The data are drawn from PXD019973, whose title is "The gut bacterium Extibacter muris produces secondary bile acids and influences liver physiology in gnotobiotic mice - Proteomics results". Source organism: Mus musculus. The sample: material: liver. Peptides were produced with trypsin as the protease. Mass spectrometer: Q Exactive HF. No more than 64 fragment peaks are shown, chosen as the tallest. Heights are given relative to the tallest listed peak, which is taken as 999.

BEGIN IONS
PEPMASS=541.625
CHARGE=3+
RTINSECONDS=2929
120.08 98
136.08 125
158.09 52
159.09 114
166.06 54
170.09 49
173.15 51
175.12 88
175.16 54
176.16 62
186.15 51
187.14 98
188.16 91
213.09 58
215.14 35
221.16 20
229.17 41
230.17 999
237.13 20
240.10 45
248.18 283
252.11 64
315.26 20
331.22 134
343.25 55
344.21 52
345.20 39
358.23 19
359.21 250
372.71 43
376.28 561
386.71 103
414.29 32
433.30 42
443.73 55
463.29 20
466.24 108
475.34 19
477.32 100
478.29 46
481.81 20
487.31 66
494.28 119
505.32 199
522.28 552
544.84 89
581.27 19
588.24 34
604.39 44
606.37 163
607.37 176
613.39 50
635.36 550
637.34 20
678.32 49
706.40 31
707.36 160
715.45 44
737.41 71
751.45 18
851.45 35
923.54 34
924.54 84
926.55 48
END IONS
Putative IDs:
1. [TMT6plex]-EYLHNMTEK[TMT6plex], 99%
PTMs: a TMT 6/10/11-plex tag on the N-terminus and a TMT 6/10/11-plex tag on K9
Formula: C66[13C]8H117N15[15N]2O21S
Explained intensity: 61%
Bond coverage: 8 of 8
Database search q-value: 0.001
Observed mass: 1621.853 Da
Order taken from the database: none
Matched peaks:
136.08	imm. Y
230.17	cleaved tag
252.11	internal-HN
331.22	a1
359.21	b1
376.28	y1
386.71	b4^2
443.73	b5^2
487.31	y2-18
494.28	a2
505.32	y2
522.28	b2
606.37	y3
607.37	a3
635.36	b3
737.41	y4
851.45	y5
Apparently also in the isolation window: [TMT6plex]-NFTDVHPDYGAR (3+, m/z 540.94): y1 175.12, y4 466.24, y5 581.27, y6 678.32, b4 707.36